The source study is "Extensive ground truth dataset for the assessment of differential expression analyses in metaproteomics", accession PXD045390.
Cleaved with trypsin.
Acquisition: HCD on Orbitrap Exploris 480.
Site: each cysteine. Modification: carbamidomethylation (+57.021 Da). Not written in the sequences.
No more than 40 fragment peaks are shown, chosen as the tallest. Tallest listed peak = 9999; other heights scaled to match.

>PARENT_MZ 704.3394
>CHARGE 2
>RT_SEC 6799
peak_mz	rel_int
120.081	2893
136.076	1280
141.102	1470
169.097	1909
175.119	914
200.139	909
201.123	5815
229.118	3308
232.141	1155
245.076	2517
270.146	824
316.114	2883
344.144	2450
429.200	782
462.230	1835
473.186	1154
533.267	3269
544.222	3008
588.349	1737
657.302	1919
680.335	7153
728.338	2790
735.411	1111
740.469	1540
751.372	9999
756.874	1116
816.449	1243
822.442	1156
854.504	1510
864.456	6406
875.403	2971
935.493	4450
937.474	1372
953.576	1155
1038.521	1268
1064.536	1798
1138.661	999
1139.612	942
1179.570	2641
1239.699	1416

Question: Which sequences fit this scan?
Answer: DLDEALAFATEGR
Confidence: 0.99

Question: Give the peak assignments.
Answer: 175.119 y1; 232.141 y2; 462.230 y4; 533.267 y5; 680.335 y6; 751.372 y7; 864.456 y8; 935.493 y9; 1064.536 y10; 1179.570 y11; 229.118 b2; 344.144 b3; 473.186 b4; 544.222 b5; 657.302 b6; 728.338 b7; 201.123 a2; 245.076 DE internal; 316.114 DEA internal; 429.200 LDEA internal; 120.081 immonium F

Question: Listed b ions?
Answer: b2, b3, b4, b5, b6 and b7.

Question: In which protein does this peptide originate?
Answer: alcohol dehydrogenase (adhA, Q1M8J4, Rhizobium johnstonii), residues 297 to 309 (other genes whose proteins hold it: 1).